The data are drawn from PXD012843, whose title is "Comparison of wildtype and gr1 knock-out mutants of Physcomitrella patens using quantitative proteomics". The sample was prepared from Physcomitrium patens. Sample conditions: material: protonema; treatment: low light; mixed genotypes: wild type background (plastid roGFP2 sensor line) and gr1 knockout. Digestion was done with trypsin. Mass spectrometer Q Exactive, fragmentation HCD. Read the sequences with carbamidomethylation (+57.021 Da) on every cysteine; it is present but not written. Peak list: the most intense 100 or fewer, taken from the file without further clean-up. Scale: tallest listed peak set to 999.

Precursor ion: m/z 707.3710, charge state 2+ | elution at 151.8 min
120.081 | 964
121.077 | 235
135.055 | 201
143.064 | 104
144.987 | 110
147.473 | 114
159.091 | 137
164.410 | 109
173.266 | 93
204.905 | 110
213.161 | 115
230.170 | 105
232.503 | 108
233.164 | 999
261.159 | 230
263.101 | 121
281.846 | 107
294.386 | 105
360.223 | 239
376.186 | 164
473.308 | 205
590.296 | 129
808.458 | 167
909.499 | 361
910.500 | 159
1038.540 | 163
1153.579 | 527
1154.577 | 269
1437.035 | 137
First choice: LFDETSTFLGGVK
Reliability: 0.99
Modifications: none
Calculated mass: 1412.7187 Da
Explained intensity: 69%
Cleavages seen: 6 of 12
Assignments: y4 = 360.223; y5 = 473.308; y8 = 808.458; y9 = 909.499; y10 = 1038.540; y11 = 1153.579; b2 = 261.159; b3 = 376.186; a2 = 233.164; int. FD = 263.101; immonium F = 120.081; y9 13C = 910.500; y11 13C = 1154.577